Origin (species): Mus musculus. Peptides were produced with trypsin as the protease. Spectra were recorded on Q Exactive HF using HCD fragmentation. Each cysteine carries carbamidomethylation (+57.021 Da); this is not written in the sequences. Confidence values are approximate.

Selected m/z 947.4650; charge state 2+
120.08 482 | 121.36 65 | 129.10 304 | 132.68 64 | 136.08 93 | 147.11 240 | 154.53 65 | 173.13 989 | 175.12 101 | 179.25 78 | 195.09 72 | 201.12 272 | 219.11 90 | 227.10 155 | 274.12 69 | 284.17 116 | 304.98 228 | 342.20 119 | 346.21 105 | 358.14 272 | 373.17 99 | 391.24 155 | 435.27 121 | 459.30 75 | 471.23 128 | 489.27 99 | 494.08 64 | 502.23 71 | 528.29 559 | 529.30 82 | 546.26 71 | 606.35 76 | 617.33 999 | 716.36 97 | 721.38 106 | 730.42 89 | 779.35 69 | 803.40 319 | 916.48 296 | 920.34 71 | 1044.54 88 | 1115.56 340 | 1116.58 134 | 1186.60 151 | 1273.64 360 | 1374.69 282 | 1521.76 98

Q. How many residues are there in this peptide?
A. 18 residues.

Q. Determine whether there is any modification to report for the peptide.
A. No modifications to list.

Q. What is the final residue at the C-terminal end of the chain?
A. Lysine [K].

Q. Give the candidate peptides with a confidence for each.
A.
  SIGDFTSAAQLSSTPFHK - 99%

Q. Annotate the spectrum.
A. a2 = 173.13, y4 = 528.29, imm F = 120.08, y12 = 1273.64, y10 = 1115.56, y7 = 803.40, y1-18 = 129.10, y8 = 916.48, y13 = 1374.69, b2 = 201.12, y1 = 147.11, y11 = 1186.60, y2 = 284.17, b4 = 373.17, y14 = 1521.76, y6 = 716.36, y9 = 1044.54, b5-18 = 502.23, b8 = 779.35

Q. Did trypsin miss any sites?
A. None present.